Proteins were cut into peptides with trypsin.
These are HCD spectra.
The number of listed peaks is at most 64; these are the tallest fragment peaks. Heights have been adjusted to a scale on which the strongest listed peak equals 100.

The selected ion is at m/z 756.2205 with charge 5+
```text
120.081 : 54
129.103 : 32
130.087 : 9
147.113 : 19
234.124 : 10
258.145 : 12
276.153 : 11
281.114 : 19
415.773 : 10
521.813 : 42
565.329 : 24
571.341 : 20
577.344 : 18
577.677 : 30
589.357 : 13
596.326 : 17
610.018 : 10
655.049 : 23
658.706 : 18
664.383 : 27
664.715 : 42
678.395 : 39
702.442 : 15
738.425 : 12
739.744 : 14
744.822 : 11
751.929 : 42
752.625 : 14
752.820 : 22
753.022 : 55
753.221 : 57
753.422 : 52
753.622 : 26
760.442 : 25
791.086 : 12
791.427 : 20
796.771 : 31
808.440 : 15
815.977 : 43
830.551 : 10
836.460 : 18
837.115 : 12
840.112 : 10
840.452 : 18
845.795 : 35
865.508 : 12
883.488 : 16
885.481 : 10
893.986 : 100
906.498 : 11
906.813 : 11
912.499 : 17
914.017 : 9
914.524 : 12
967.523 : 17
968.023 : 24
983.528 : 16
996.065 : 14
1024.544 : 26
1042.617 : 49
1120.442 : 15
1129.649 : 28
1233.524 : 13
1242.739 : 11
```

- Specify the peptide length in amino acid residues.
  32 residues.

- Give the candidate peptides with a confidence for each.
  RPYEKGRLIIEFKVNFPENGFLSPDKLSLLEK - 99%

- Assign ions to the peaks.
  y1 +K = 147.113, y2 +E = 276.153, y5 +SLL = 589.357, y6 +L = 702.442, y7++ +K = 415.773, y9 +PD = 1042.617, y9++ = 521.813, y10 +S = 1129.649, y10++ = 565.329, y11 +L = 1242.739, y16++ = 893.986, y16+++ = 596.326, y17++ +F = 967.523, y18++ +N = 1024.544, b11++ = 678.395, b12++ +F = 751.929, b13++ +K = 815.977, b14++ +V = 865.508, b14+++ = 577.344, b16++ +NF = 996.065, b16+++ = 664.383, b18+++ +PE = 739.744, b20+++ +NG = 796.771, b21+++ +F = 845.795, b22+++ +L = 883.488, b23+++ +S = 912.499, y1-H2O = 129.103, y1-NH3 = 130.087, y2-H2O = 258.145, y5-H2O = 571.341, y15-H2O++ = 836.460, y16-NH3++ = 885.481, b15-NH3++ = 914.017, precursor-H2O^5 = 752.625, precursor-NH3^5 = 752.820, immonium F = 120.081, b14+++ M+1 = 577.677, b16+++ M+1 = 664.715, precursor-NH3^5 M+1 = 753.022, precursor-NH3^5 M+2 = 753.221, precursor-NH3^5 M+3 = 753.422, b15-NH3++ M+1 = 914.524, y17++ M+1 = 968.023

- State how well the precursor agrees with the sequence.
  Referenced to the computed m/z of 756.2206, the error is -0.1 ppm.

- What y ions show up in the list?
  y1, y2, y5, y6, y7, y9, y10, y11, y16, y17 and y18.

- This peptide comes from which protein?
  DnaJ homolog subfamily A member 1 (DNAJA1, P31689), residues 313 to 344.